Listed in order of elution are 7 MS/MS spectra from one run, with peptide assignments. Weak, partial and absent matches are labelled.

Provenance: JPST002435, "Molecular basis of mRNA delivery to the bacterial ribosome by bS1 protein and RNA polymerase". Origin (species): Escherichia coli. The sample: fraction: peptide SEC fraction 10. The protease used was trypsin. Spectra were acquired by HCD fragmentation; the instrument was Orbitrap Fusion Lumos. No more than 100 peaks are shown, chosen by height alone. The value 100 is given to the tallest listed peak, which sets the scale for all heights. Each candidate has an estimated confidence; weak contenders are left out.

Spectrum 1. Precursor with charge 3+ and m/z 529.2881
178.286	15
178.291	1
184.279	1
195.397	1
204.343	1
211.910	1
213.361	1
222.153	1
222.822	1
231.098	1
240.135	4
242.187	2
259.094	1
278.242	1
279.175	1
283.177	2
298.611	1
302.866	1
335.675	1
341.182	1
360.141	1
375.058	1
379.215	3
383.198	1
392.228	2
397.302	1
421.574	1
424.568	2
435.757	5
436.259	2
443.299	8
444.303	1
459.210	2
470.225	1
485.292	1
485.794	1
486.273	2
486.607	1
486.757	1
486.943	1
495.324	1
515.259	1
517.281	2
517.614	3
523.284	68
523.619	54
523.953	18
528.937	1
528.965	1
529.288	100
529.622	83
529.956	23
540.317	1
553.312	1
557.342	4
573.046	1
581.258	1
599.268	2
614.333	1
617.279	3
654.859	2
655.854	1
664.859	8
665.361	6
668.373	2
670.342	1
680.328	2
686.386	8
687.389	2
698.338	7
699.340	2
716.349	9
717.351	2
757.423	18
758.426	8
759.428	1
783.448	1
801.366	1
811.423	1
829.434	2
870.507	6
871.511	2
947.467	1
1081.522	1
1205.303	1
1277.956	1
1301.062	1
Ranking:
  EKTEEVIAENPGK[+14.0157]K (prob. 80%)
  EKTEEVIAENPGKK[+14.0157] (prob. 5%)
Fragment annotation (top candidate):
443.299,y_4
222.153,y_4(2+)
557.342,y_5
279.175,y_5(2+)
686.386,y_6
757.423,y_7
379.215,y_7(2+)
870.507,y_8
435.757,y_8(2+)
485.292,y_9(2+)
614.333,y_11(2+)
664.859,y_12(2+)
486.273,y_13(3+)
617.279,b_5
716.349,b_6
829.434,b_7
515.259,b_9(2+)
540.317,y_5-NH3
668.373,y_6-H2O
655.854,y_12-H2O(2+)
240.135,b_2-H2O
341.182,b_3-H2O
470.225,b_4-H2O
599.268,b_5-H2O
698.338,b_6-H2O
811.423,b_7-H2O
523.284,prec-H2O(3+)
529.288,prec(3+)
231.098,TE internal
259.094,EE internal
360.141,TEE internal
459.210,TEEV internal
436.259,y_8(2+) isotope
444.303,y_4 isotope
485.794,y_9(2+) isotope
486.607,y_13(3+) isotope
486.943,y_13(3+) 2nd isotope
523.619,prec-H2O(3+) isotope
523.953,prec-H2O(3+) 2nd isotope
529.622,prec(3+) isotope
529.956,prec(3+) 2nd isotope
665.361,y_12(2+) isotope
687.389,y_6 isotope
699.340,b_6-H2O isotope
717.351,b_6 isotope
758.426,y_7 isotope
759.428,y_7 2nd isotope
871.511,y_8 isotope

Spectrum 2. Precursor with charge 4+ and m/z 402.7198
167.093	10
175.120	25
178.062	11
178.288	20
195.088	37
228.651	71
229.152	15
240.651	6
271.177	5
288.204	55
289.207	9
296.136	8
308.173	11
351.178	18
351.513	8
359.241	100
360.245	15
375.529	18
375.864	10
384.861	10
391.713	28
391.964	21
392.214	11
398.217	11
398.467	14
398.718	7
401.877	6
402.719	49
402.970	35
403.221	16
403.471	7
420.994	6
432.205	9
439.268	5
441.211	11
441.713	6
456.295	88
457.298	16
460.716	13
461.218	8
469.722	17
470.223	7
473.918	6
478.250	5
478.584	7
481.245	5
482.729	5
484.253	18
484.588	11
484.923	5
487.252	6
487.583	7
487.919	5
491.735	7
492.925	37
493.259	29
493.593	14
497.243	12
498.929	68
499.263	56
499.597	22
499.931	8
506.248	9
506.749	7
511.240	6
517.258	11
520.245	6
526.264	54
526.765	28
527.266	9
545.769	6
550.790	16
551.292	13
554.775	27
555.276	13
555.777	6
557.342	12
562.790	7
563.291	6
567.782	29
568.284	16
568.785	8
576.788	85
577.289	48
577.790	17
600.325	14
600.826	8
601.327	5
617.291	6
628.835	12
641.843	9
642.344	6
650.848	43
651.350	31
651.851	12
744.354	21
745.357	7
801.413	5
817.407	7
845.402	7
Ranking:
  IGHTVE[+14.0157]REDTPAIR (prob. 50%)
  IGHTVER[+14.0157]EDTPAIR (prob. 25%)
  IGHTVERE[+14.0157]DTPAIR (prob. 10%)
Fragment annotation (top candidate):
175.120,y_1
288.204,y_2
359.241,y_3
456.295,y_4
228.651,y_4(2+)
557.342,y_5
801.413,y_7
550.790,y_9(2+)
600.325,y_10(2+)
650.848,y_11(2+)
498.929,y_13(3+)
308.173,b_3
526.264,b_9(2+)
351.178,b_9(3+)
576.788,b_10(2+)
384.861,b_10(3+)
478.584,b_13(3+)
271.177,y_2-NH3
439.268,y_4-NH3
641.843,y_11-H2O(2+)
517.258,b_9-H2O(2+)
567.782,b_10-H2O(2+)
398.217,prec-H2O(4+)
402.719,prec(4+)
167.093,GH-CO internal
195.088,GH internal
296.136,GHT internal
481.245,HTVE[+14.0157] internal
229.152,y_4(2+) isotope
289.207,y_2 isotope
351.513,b_9(3+) isotope
360.245,y_3 isotope
398.467,prec-H2O(4+) isotope
398.718,prec-H2O(4+) 2nd isotope
402.970,prec(4+) isotope
403.221,prec(4+) 2nd isotope
403.471,prec(4+) 3rd isotope
457.298,y_4 isotope
499.263,y_13(3+) isotope
499.597,y_13(3+) 2nd isotope
499.931,y_13(3+) 3rd isotope
526.765,b_9(2+) isotope
527.266,b_9(2+) 2nd isotope
551.292,y_9(2+) isotope
568.284,b_10-H2O(2+) isotope
568.785,b_10-H2O(2+) 2nd isotope
577.289,b_10(2+) isotope
577.790,b_10(2+) 2nd isotope
600.826,y_10(2+) isotope
601.327,y_10(2+) 2nd isotope
642.344,y_11-H2O(2+) isotope
651.350,y_11(2+) isotope
651.851,y_11(2+) 2nd isotope

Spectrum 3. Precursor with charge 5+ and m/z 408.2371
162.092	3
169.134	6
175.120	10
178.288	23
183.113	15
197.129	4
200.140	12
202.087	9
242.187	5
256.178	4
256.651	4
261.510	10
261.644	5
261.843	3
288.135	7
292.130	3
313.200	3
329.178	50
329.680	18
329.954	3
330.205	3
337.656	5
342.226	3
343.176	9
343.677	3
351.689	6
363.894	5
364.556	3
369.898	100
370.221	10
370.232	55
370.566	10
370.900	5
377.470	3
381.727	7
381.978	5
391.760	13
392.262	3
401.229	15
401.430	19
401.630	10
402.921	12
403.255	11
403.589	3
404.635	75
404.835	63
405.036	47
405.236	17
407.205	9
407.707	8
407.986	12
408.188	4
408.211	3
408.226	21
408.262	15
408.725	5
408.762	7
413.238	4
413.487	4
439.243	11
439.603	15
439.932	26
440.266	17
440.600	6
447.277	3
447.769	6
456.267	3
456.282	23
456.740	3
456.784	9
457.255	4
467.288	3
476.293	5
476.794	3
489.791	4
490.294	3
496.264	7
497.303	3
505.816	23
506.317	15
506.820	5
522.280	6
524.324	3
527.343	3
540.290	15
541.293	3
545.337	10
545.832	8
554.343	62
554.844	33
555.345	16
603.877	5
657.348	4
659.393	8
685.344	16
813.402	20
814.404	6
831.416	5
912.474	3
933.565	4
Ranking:
  RVGGST[-18.0106]YQVPVEVRPVRR (prob. 80%)
  RVGGS[-18.0106]TYQVPVEVRPVRR (prob. 10%)
Fragment annotation (top candidate):
175.120,y_1
527.343,y_4
342.226,y_5(2+)
391.760,y_6(2+)
261.510,y_6(3+)
456.282,y_7(2+)
505.816,y_8(2+)
554.343,y_9(2+)
369.898,y_9(3+)
603.877,y_10(2+)
402.921,y_10(3+)
256.178,b_2
313.200,b_3
370.221,b_4
457.255,b_5
540.290,b_6
831.416,b_8
447.277,y_7-H2O(2+)
447.769,y_7-NH3(2+)
497.303,y_8-NH3(2+)
545.337,y_9-H2O(2+)
545.832,y_9-NH3(2+)
659.393,y_11-NH3(2+)
439.243,b_5-H2O
522.280,b_6-H2O
261.644,b_6-H2O(2+)
685.344,b_7-H2O
343.176,b_7-H2O(2+)
813.402,b_8-H2O
912.474,b_9-H2O
456.740,b_9-H2O(2+)
404.635,prec-H2O(5+)
404.835,prec-NH3(5+)
169.134,VP-CO internal
197.129,VP internal
292.130,YQ internal
261.843,y_6(3+) isotope
343.677,b_7-H2O(2+) isotope
370.232,y_9(3+) isotope
370.566,y_9(3+) 2nd isotope
370.900,y_9(3+) 3rd isotope
392.262,y_6(2+) isotope
403.255,y_10(3+) isotope
403.589,y_10(3+) 2nd isotope
405.036,prec-NH3(5+) isotope
405.236,prec-NH3(5+) 2nd isotope
456.784,y_7(2+) isotope
506.317,y_8(2+) isotope
506.820,y_8(2+) 2nd isotope
541.293,b_6 isotope
554.844,y_9(2+) isotope
555.345,y_9(2+) 2nd isotope
814.404,b_8-H2O isotope

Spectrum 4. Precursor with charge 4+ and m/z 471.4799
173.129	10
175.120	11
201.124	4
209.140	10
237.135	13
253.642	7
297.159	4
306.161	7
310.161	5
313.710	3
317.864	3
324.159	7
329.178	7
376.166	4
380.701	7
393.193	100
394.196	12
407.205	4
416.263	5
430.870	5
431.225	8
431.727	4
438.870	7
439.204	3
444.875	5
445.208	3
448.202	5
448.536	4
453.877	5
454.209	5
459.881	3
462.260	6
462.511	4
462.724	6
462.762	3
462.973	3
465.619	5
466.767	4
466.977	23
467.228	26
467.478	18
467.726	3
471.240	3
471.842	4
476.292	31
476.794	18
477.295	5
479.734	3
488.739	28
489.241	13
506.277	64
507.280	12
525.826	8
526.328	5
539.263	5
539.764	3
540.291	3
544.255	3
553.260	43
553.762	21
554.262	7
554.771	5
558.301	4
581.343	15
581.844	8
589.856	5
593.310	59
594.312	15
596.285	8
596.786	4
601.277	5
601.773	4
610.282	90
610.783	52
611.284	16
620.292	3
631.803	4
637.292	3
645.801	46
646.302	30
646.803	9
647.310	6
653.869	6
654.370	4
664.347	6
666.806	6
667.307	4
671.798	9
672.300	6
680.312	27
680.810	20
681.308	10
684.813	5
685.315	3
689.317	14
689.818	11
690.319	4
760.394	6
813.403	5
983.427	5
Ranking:
  HVIC[+57.0215]HLTDENASISMR (prob. 99%)
Fragment annotation:
175.120,y_1
306.161,y_2
393.193,y_3
506.277,y_4
253.642,y_4(2+)
593.310,y_5
297.159,y_5(2+)
664.347,y_6
237.135,b_2
324.159,b_5(2+)
760.394,b_6
380.701,b_6(2+)
431.225,b_7(2+)
488.739,b_8(2+)
553.260,b_9(2+)
610.282,b_10(2+)
645.801,b_11(2+)
430.870,b_11(3+)
689.317,b_12(2+)
459.881,b_12(3+)
376.166,y_3-NH3
479.734,b_8-H2O(2+)
544.255,b_9-H2O(2+)
601.277,b_10-H2O(2+)
637.292,b_11-NH3(2+)
680.312,b_12-H2O(2+)
209.140,a_2
466.977,prec-H2O(4+)
467.228,prec-NH3(4+)
173.129,SI-CO internal
201.124,SI internal
394.196,y_3 isotope
431.727,b_7(2+) isotope
467.478,prec-NH3(4+) isotope
467.726,prec-NH3(4+) 2nd isotope
489.241,b_8(2+) isotope
507.280,y_4 isotope
553.762,b_9(2+) isotope
554.262,b_9(2+) 2nd isotope
594.312,y_5 isotope
601.773,b_10-H2O(2+) isotope
610.783,b_10(2+) isotope
611.284,b_10(2+) 2nd isotope
646.302,b_11(2+) isotope
646.803,b_11(2+) 2nd isotope
647.310,b_11(2+) 3rd isotope
680.810,b_12-H2O(2+) isotope
681.308,b_12-H2O(2+) 2nd isotope
689.818,b_12(2+) isotope
690.319,b_12(2+) 2nd isotope

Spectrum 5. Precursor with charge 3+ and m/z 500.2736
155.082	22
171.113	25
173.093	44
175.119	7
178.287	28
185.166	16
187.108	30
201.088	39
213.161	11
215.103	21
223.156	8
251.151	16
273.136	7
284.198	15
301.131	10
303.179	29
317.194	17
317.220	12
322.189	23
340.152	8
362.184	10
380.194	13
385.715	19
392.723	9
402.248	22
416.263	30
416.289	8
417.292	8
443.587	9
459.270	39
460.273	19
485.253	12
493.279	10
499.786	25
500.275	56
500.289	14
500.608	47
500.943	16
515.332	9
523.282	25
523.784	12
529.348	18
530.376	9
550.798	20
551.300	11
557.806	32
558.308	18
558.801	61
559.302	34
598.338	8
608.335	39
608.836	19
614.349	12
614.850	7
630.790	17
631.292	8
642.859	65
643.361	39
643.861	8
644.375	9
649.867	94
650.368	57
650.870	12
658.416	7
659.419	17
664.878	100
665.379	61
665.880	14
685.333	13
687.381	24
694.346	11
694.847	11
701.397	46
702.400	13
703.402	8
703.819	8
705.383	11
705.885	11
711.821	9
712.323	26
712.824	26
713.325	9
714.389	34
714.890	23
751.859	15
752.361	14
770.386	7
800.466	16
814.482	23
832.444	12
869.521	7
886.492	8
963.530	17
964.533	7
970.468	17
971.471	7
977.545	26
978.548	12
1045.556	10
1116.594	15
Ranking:
  AEAIHYIGD[+14.0157]LVQR (prob. 65%)
  AEAIHYIGDLVQR[+14.0157] (prob. 20%)
Fragment annotation (top candidate):
175.119,y_1
303.179,y_2
402.248,y_3
515.332,y_4
644.375,y_5
701.397,y_6
814.482,y_7
977.545,y_8
557.806,y_9(2+)
614.349,y_10(2+)
649.867,y_11(2+)
714.389,y_12(2+)
201.088,b_2
685.333,b_6
705.383,y_12-H2O(2+)
173.093,a_2
500.275,prec(3+)
322.189,AIH internal
485.253,AIHY internal
500.608,prec(3+) isotope
500.943,prec(3+) 2nd isotope
558.308,y_9(2+) isotope
614.850,y_10(2+) isotope
650.368,y_11(2+) isotope
650.870,y_11(2+) 2nd isotope
702.400,y_6 isotope
703.402,y_6 2nd isotope
705.885,y_12-H2O(2+) isotope
714.890,y_12(2+) isotope
978.548,y_8 isotope

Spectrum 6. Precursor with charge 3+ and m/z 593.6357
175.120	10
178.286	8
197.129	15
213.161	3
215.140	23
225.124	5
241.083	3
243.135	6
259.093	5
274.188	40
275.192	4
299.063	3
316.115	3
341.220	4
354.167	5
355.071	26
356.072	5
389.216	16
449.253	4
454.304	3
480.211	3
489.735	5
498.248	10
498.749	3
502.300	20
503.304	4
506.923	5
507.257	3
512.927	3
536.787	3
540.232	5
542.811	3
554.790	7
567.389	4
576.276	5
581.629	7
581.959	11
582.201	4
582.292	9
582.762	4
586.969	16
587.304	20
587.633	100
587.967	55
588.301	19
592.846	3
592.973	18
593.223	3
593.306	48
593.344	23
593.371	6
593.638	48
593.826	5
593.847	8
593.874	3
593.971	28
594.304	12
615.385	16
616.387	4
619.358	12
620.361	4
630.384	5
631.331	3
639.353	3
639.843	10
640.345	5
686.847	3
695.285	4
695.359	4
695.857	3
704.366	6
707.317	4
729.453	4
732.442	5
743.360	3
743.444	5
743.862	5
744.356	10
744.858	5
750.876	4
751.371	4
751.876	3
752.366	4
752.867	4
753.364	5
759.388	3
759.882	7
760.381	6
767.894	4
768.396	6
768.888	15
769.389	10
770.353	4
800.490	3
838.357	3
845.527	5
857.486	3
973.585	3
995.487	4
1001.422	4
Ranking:
  EIEEGLINNQILDVR plus an aluminium ion in place of three protons (+23.958 Da), site not determined (prob. 90%)
Fragment annotation:
175.120,y_1
274.188,y_2
389.216,y_3
502.300,y_4
615.385,y_5
743.444,y_6
857.486,y_7
542.811,y_9(2+)
704.366,y_12(2+)
768.888,y_13(2+)
512.927,y_13(3+)
243.135,b_2
582.201,b_5
695.285,b_6
695.359,y_12-H2O(2+)
759.882,y_13-H2O(2+)
225.124,b_2-H2O
354.167,b_3-H2O
215.140,a_2
587.633,prec-H2O(3+)
593.638,prec(3+)
341.220,LIN internal
275.192,y_2 isotope
503.304,y_4 isotope
587.967,prec-H2O(3+) isotope
588.301,prec-H2O(3+) 2nd isotope
616.387,y_5 isotope
695.857,y_12-H2O(2+) isotope
760.381,y_13-H2O(2+) isotope
769.389,y_13(2+) isotope

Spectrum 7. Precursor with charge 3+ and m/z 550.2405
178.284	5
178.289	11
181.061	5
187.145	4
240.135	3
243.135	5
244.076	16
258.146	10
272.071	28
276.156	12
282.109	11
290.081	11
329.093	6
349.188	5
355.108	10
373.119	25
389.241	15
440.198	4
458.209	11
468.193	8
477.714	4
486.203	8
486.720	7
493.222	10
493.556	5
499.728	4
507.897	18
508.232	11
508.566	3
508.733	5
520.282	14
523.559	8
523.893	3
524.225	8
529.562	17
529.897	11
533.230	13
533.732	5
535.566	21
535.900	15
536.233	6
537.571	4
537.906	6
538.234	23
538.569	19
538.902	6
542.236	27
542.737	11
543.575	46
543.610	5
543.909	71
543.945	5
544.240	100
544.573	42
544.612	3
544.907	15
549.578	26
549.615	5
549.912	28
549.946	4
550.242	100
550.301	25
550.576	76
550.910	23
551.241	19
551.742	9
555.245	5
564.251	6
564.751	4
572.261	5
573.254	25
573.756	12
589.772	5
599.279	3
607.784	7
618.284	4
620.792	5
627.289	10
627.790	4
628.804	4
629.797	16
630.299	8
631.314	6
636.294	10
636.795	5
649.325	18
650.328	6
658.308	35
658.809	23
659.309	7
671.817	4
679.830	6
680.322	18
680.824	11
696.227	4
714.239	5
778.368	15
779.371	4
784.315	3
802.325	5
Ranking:
  EC[+57.0215]TLETLEEMLEK and an aluminium ion in place of three protons (+23.958 Da), position not fixed by the fragments (prob. 90%)
Fragment annotation:
276.156,y_2
389.241,y_3
520.282,y_4
649.325,y_5
778.368,y_6
573.254,y_9(2+)
629.797,y_10(2+)
680.322,y_11(2+)
290.081,b_2
258.146,y_2-H2O
631.314,y_5-H2O
564.251,y_9-H2O(2+)
620.792,y_10-H2O(2+)
272.071,b_2-H2O
373.119,b_3-H2O
486.203,b_4-H2O
544.240,prec-H2O(3+)
550.242,prec(3+)
544.573,prec-H2O(3+) isotope
544.907,prec-H2O(3+) 2nd isotope
550.576,prec(3+) isotope
550.910,prec(3+) 2nd isotope
551.241,prec(3+) 3rd isotope
564.751,y_9-H2O(2+) isotope
573.756,y_9(2+) isotope
630.299,y_10(2+) isotope
650.328,y_5 isotope
680.824,y_11(2+) isotope
779.371,y_6 isotope